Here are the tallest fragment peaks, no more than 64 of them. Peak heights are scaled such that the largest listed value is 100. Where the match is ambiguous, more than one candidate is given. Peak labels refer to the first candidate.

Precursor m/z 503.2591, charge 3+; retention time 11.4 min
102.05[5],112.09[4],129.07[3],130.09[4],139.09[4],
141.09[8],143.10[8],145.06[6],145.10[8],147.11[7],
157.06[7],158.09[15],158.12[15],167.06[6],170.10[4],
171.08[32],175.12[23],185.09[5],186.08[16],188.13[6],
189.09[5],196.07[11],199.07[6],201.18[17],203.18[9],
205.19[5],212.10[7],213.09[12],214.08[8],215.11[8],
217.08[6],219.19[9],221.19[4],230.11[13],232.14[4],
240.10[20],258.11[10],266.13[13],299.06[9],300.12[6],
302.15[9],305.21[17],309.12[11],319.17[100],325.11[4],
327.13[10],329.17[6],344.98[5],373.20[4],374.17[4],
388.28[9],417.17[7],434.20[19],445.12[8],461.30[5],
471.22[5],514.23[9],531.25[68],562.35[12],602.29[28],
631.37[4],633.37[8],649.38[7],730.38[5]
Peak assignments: y1 +R = 175.12, y2 +G = 232.14, y3 +S = 319.17, y4 +D = 434.20, y5 +P = 531.25, y5²⁺ = 266.13, y6 +A = 602.29, b2 +[Acetyl]-AG = 171.08, b3 +S = 258.11, y1-NH3 = 158.09, y2-NH3 = 215.11, y3-NH3 = 302.15, y4-NH3 = 417.17, y5-NH3 = 514.23, b3-H2O = 240.10, b4-H2O = 327.13, a3 = 230.11, int GS = 145.06, int PD-CO = 185.09, int SE-CO = 189.09, int SE-H2O = 199.07, int PD = 213.09, int SE = 217.08, int PDS = 300.12, int EK[iTRAQ8plex] = 562.35, int SEK[iTRAQ8plex]-H2O = 631.37, int SEK[iTRAQ8plex] = 649.38, imm(E) = 102.05, imm(R-NH3) = 112.09, tag ion = 305.21
Best hit: [Acetyl]-AGSSEK[iTRAQ8plex]APDSGR 0.99
Molecular formula: C54[13C]7H102N19[15N]O24 | Precursor error: -1.7 ppm | Explained intensity: 66% | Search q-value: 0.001 | Order taken from the database: A1-G2, S4-K6

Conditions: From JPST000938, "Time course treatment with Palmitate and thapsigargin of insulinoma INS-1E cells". Sample: Rattus rattus. The sample: material: INS-1E insulinoma cells; strain: INS-1E. enzyme=trypsin. Mass spectrometer: LTQ Orbitrap Velos. Fragmentation method: HCD.